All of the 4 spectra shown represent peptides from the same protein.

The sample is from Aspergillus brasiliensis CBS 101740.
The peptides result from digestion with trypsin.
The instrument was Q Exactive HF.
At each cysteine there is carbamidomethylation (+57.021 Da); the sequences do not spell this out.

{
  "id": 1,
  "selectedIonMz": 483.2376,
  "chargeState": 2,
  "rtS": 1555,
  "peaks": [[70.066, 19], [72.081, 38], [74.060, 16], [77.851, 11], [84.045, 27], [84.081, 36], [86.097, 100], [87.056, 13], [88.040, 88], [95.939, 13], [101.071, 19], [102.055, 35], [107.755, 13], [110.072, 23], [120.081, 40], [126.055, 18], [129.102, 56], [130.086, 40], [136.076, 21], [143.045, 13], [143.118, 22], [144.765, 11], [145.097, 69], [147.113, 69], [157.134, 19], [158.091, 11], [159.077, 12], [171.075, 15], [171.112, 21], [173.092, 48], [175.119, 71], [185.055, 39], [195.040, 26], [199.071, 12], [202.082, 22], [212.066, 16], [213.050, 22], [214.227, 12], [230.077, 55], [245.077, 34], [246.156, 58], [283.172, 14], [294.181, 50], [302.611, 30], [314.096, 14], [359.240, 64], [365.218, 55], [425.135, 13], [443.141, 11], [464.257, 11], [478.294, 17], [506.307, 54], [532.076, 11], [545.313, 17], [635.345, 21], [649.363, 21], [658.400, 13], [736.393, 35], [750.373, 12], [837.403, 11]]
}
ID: DNSGNIAFK [confident, 99%]
Fragment ions: 86.097: immonium L/I, 88.040: a1, 147.113: y1, 129.102: y1-H2O, 230.077: b2, 365.218: y3, 294.181: y2, 130.086: y1-NH3, 120.081: immonium F, 84.081: immonium K-NH3, 736.393: y7, 213.050: b2-NH3, 202.082: a2, 649.363: y6, 212.066: b2-H2O, 87.056: immonium N

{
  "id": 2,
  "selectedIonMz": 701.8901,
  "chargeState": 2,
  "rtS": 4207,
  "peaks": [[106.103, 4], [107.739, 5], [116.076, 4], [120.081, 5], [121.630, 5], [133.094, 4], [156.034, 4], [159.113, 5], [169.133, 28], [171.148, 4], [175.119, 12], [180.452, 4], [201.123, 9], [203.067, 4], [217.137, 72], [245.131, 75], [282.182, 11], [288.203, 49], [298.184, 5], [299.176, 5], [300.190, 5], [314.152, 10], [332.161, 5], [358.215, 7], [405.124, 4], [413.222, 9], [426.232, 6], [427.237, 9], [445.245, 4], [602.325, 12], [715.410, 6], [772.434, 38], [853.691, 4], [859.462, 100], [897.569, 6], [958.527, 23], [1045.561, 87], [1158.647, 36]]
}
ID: IMISVSGIQADLR [confident, 99%]
Fragment ions: 859.462: y8, 1045.561: y10, 245.131: b2, 217.137: a2, 288.203: y2, 772.434: y7, 1158.647: y11, 958.527: y9, 602.325: y5, 175.119: y1, 282.182: internal ISV-H2O, 314.152: internal MIS-H2O, 201.123: internal IS, 427.237: b4-H2O, 358.215: b3, 715.410: y6, 332.161: internal MIS, 300.190: internal ISV, 445.245: b4

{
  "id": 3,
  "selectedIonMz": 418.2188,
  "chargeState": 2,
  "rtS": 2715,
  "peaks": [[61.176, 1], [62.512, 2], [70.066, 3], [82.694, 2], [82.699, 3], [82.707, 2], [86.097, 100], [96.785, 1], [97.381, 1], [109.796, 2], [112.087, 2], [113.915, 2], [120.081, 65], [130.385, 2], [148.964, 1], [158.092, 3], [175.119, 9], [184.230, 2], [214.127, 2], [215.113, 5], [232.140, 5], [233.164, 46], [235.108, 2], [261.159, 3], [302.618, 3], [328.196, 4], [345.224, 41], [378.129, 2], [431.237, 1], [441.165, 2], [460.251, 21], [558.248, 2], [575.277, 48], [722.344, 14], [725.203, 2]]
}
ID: LFDDLGR [confident, 99%]
Fragment ions: 86.097: immonium L/I, 120.081: immonium F, 575.277: y5, 233.164: a2, 345.224: y3, 460.251: y4, 722.344: y6, 175.119: y1, 215.113: y2-NH3, 232.140: y2, 328.196: y3-NH3, 261.159: b2, 158.092: y1-NH3, 378.129: internal FDD, 112.087: immonium R-NH3, 214.127: y2-H2O, 558.248: y5-NH3

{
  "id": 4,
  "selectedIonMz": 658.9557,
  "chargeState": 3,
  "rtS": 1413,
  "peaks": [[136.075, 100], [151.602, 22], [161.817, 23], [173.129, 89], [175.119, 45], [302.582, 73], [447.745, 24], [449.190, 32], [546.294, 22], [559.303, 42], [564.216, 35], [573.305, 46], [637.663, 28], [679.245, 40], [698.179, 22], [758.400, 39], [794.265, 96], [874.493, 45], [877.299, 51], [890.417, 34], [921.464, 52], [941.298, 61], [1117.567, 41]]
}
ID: KTLTEQGYIM(ox)DDDCNR [confident, 99%]
Fragment ions: 136.075: immonium Y, 794.265: y6, 941.298: y7, 921.464: b8, 877.299: y7-CH4SO, 175.119: y1, 679.245: y5, 758.400: b7, 564.216: y4, 449.190: y3

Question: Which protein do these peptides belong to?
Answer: Uncharacterized protein (ASPBRDRAFT_119451, A0A1L9USW0).

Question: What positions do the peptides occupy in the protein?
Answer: KTLTEQGYIMDDDCNR (397-412), LFDDLGR (463-469), DNSGNIAFK (470-478), IMISVSGIQADLR (554-566).

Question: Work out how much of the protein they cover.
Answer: Residues covered: 45; residues in the protein: 909; coverage: 5%.